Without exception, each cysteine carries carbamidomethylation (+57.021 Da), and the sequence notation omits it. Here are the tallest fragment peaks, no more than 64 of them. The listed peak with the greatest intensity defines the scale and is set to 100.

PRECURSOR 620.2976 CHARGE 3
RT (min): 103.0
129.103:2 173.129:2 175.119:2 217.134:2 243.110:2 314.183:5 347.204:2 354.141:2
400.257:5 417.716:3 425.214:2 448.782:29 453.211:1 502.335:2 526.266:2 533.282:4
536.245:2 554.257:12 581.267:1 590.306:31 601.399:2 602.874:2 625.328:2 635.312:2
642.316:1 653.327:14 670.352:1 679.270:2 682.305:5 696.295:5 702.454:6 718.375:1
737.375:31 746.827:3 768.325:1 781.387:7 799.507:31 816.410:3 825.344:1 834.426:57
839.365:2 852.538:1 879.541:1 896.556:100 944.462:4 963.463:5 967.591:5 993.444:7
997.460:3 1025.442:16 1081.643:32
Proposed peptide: SLSHEVQDEPFGWTAR - 99%
Molecular formula: C82H119N23O27
Error: +3.4 ppm
Explained intensity: 44%
Backbone bonds with an ion: 11 of 15
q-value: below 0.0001
From protein: Nuclease and tudor domain-containing protein (BN1205_035920, B9PNS2)
Observed mass: 1857.871 Da
Labelled peaks: 175.119 y1 | 347.204 y3 | 533.282 y4 | 590.306 y5 | 737.375 y6 | 834.426 y7 | 417.716 y7^2+ | 963.463 y8 | 425.214 b4 | 554.257 b5 | 653.327 b6 | 781.387 b7 | 1025.442 b9 | 816.410 y7-H2O | 536.245 b5-H2O | 635.312 b6-H2O | 173.129 a2 | 526.266 a5 | 625.328 a6 | 997.460 a9 | 354.141 internal SHE | 453.211 internal SHEV
Likely also present: GVGGAPPTVTLLR/2 at m/z 619.37, with 502.335 y4 | 702.454 y6 | 799.507 y7 | 896.556 y8 | 967.591 y9 | 1081.643 y11

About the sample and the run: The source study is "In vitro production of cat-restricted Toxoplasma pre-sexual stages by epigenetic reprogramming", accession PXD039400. Organisms in this study: Homo sapiens and Toxoplasma gondii RH. Recorded for this sample: strain: RH AP2XII-1 mAID / AP2XI-2 mAID; material: infected human foreskin fibroblast cells; genotype: AP2XII-1 and AP2XI-2 conditional double knockdown (auxin-inducible degron); treatment: indole-3-acetic acid (AP2 depletion); time: 48 h; medium: DMEM with 10% fetal bovine serum. Digest: trypsin. Measured on Q Exactive HF.